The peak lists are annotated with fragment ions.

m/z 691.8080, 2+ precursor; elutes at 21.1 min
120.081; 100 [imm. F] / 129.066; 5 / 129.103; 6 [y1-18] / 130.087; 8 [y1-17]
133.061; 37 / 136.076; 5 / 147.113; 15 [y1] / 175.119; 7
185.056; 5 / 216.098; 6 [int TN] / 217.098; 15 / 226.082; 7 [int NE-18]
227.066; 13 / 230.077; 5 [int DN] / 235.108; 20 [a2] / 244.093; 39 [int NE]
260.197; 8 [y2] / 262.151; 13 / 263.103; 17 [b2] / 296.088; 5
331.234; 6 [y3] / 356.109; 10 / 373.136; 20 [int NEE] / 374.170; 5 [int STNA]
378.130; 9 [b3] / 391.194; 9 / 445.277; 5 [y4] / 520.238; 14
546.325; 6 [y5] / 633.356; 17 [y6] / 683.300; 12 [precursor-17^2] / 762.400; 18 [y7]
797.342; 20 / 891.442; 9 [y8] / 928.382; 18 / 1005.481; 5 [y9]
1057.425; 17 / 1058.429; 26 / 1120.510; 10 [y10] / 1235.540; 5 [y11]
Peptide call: FDDNEESTNAIK (very strong)
Formula: C57H87N15O25 | Error: +1.2 ppm | Bond coverage: 11 of 11 | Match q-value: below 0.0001

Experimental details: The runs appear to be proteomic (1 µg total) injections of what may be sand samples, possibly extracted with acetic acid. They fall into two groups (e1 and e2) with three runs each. Proteins were cut into peptides with trypsin. Fragmentation | HCD.